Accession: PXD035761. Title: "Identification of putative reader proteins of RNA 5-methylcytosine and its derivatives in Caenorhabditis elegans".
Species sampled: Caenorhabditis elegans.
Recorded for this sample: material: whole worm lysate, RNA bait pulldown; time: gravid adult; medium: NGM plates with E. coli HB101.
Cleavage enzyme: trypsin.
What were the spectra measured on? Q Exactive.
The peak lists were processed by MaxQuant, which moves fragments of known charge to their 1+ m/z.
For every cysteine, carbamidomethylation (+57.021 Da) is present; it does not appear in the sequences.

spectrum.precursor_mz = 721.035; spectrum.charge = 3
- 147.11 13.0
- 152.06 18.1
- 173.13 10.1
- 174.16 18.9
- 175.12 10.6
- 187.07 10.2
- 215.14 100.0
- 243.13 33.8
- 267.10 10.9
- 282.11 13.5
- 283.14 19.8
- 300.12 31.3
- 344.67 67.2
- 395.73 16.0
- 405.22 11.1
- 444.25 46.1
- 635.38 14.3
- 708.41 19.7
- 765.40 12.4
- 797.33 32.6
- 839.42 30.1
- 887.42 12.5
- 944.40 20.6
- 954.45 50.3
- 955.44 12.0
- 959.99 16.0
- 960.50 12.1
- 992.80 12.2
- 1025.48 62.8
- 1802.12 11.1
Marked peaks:
- 215.14: a2
- 444.25: y9(2+)
- 243.13: b2
- 395.73: y8(2+)
- 959.99: y18(2+)
- 147.11: y1
- 887.42: b16(2+)
- 765.40: y15(2+)
Sequences that fit: {"EIIEFGERNDAPPTFGGALK": 0.90}
PTMs: none; Formula: C97H149N25O31; Cleavages seen: 6 of 19; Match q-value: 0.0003; From protein: DUF1014-domain-containing protein (CELE_Y41D4B.11, Q95Y11); Protein positions: 258-277; Taxon: Caenorhabditis elegans; Observed mass: 2160.083 Da; Order not shown by the fragments: E1-I2, I3-F5, G6-A11, P13-G16, G17-L19